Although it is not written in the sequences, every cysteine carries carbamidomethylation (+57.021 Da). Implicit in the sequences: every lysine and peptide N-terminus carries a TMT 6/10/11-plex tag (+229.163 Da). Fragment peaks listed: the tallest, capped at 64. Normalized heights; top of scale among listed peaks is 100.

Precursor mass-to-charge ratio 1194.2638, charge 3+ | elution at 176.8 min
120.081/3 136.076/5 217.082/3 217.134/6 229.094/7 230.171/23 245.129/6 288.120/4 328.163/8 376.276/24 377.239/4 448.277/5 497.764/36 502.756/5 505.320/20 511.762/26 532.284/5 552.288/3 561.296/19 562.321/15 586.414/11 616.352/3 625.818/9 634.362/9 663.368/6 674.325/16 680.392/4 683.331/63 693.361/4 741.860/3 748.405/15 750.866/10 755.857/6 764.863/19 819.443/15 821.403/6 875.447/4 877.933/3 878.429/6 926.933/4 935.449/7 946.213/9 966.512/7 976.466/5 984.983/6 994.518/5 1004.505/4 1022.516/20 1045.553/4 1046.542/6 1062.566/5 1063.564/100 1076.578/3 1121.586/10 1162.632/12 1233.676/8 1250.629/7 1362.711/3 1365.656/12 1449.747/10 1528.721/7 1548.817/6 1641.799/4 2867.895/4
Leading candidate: FANTM[+15.9949]EFVEDYLNNVVSEAVPFANEEK
Probability correct: 0.90
Modified residues: oxidation on M5; Monoisotopic mass: 3579.7485 Da; Precursor error: +5.9 ppm; Share of listed intensity explained: 57%; Bond coverage: 16 of 26; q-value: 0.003; Observed mass: 3579.770 Da
Peak annotations:
1063.564: y7
376.276: y1
230.171: whole tag
1022.516: b7-CH4SO
505.320: y2
819.443: y5
562.321: b3
748.405: y4
1162.632: y8
1365.656: b10-CH4SO
1449.747: y11
1121.586: b8-CH4SO
634.362: y3
1233.676: y9
328.163: int(NNV)
966.512: y6
229.094: int(NN)
1250.629: b9-CH4SO
1528.721: b11-CH4SO
217.134: int(PF-CO)
245.129: int(PF)
1046.542: y7-NH3
1548.817: y12
663.368: b4
532.284: y7++
136.076: Imm-Y
448.277: b2
288.120: int(SEA)
875.447: b6-CH4SO
1045.553: y7-H2O
1641.799: b12-CH4SO
377.239: b1
120.081: Imm-F
1362.711: y10
217.082: int(SE)
616.352: y3-H2O

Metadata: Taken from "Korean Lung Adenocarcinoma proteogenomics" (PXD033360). Taxonomy: Homo sapiens. The sample: material: lung tissue; clinical group: never-smoker lung adenocarcinoma without EGFR or ALK alteration; extract: tryptic peptides, high-pH reversed-phase fraction, global proteome; fraction: 17. The enzyme used for digestion was trypsin. Note that the data were acquired on Q Exactive with HCD fragmentation.